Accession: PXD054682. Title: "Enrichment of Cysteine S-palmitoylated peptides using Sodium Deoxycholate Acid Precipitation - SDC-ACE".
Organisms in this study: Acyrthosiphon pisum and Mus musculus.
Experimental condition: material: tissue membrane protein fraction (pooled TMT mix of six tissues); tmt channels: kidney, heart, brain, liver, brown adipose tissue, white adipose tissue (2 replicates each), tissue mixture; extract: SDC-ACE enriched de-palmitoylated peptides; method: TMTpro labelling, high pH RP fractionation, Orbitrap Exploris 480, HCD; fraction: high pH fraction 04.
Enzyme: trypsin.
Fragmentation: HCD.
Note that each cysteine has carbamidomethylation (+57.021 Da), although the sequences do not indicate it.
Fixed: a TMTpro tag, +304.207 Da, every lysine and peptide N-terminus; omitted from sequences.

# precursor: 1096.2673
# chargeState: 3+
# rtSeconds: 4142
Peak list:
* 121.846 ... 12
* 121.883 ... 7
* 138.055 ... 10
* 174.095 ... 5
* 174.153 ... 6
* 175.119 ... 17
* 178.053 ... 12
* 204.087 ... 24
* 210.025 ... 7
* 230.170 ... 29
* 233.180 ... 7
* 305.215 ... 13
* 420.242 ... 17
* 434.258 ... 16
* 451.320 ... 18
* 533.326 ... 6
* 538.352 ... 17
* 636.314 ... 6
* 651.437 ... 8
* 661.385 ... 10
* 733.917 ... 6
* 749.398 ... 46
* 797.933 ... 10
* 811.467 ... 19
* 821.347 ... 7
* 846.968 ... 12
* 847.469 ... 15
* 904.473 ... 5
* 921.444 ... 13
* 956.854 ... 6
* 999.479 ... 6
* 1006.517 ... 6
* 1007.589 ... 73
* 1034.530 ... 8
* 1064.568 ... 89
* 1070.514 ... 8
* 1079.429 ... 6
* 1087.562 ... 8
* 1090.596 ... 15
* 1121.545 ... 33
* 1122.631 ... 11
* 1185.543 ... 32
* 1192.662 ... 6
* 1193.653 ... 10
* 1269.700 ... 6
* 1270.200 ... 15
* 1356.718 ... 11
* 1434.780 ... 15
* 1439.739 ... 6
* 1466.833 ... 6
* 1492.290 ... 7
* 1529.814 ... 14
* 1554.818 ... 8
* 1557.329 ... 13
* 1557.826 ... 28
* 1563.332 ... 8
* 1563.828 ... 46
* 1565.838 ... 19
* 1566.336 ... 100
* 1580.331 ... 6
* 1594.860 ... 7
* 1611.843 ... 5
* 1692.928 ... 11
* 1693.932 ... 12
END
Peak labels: 175.119 (y1 +R) | 636.314 (y5) | 749.398 (y6 +I) | 921.444 (y8 +GD) | 1034.530 (y9 +L) | 1466.833 (y10 +K) | 733.917 (y10++) | 1692.928 (y12 +PE) | 846.968 (y12++) | 420.242 (b1 +D) | 533.326 (b2 +L) | 661.385 (b3 +Q) | 904.473 (b6 +GGE) | 1594.860 (b9 +KEE) | 797.933 (b9++) | 1269.700 (b15++) | 1090.596 (precursor-NH3+++) | 305.215 (whole tag) | 847.469 (y12++ 13C) | 1270.200 (b15++ 13C) | 1693.932 (y12 13C)
Best hit: DLQGGEKEEPEKLGDICTSLR
Estimated probability: 99%
Also possible: none
Formula: C122[13C]21H239N31[15N]6O47S; Calculated monoisotopic mass: 3285.7696 Da; Mass error: +3.2 ppm; Matched intensity: 25%; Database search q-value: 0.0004; From protein: Synaptotagmin-2 (Syt2, P46097); Position in protein: 262-282; Organism: Mus musculus; Neutral mass: 3285.780 Da